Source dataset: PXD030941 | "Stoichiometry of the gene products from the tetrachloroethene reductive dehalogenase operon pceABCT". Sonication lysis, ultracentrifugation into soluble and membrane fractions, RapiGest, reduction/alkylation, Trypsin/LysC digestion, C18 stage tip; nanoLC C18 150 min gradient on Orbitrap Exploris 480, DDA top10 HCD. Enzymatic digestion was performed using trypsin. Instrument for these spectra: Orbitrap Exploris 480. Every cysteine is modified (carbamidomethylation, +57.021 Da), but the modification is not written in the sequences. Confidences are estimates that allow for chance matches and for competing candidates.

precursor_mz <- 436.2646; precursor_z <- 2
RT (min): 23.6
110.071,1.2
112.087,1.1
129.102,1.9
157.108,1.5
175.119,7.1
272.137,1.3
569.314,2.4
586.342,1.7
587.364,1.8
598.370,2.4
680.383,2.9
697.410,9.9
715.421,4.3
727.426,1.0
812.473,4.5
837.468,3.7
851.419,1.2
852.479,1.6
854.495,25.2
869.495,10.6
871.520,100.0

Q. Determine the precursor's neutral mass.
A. The value is 870.515 Da, the product of (m/z − 1.00728) and 2.

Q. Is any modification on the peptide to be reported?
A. Nope.

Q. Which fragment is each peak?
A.
112.09 imm(R-NH3)
157.11 y1-H2O
175.12 y1
569.31 b5
587.36 y5
680.38 b6-NH3
697.41 b6
715.42 y6
871.52 p

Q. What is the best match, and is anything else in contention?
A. RQNIGKR (prob. 90%); RQGKLNR (prob. 5%)
The fragments do not clearly separate these candidates.